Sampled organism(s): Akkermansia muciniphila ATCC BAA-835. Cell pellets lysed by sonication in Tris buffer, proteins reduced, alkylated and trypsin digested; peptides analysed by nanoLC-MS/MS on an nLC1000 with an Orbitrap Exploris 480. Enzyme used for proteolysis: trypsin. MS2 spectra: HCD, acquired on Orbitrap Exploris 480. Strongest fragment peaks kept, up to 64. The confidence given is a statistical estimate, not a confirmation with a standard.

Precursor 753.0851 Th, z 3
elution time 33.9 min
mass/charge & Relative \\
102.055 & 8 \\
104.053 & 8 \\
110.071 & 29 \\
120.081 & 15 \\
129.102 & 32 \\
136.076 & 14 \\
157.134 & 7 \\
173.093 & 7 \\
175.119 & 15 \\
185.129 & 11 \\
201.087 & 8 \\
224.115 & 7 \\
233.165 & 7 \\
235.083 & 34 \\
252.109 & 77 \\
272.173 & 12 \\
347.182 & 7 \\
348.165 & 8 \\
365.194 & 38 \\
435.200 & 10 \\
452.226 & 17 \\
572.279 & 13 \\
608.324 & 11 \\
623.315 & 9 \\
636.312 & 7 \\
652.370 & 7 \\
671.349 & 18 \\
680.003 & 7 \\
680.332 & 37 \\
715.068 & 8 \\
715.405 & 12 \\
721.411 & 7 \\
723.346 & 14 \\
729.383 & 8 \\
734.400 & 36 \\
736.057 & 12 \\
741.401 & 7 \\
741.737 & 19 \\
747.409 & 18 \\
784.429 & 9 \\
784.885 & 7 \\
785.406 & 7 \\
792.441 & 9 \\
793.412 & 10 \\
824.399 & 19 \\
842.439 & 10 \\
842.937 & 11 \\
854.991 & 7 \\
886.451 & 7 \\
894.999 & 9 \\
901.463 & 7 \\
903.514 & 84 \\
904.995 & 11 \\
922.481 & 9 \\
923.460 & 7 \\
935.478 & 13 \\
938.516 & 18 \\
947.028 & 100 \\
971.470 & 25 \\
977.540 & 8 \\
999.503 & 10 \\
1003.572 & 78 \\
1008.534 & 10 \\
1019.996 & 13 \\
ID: NHLSPGLWAHLIQLSGTTRR
Assignment confidence: fairly confident, 90%
Monoisotopic mass: 2256.2240 Da; Explained intensity: 55%; Backbone bonds with an ion: 7 of 19; Protein: Uncharacterized protein (Amuc_1704, B2UMG6); Protein positions: 324-343; Protein's organism: Akkermansia muciniphila
Assigned peaks: y1 +R at 175.119 | y15^2+ at 854.991 | y16^2+ +P at 903.514 | y17^2+ +S at 947.028 | y18^2+ +L at 1003.572 | y19^3+ +H at 715.068 | b2 +NH at 252.109 | b3 +L at 365.194 | b4 +S at 452.226 | b13^2+ at 734.400 | y16-NH3^2+ at 894.999 | y17-NH3^2+ at 938.516 | b2-NH3 at 235.083 | b3-H2O at 347.182 | b3-NH3 at 348.165 | b4-NH3 at 435.200 | a2 at 224.115 | precursor-NH3^3+ at 747.409 | imm H at 110.071 | y19^3+ 13C at 715.405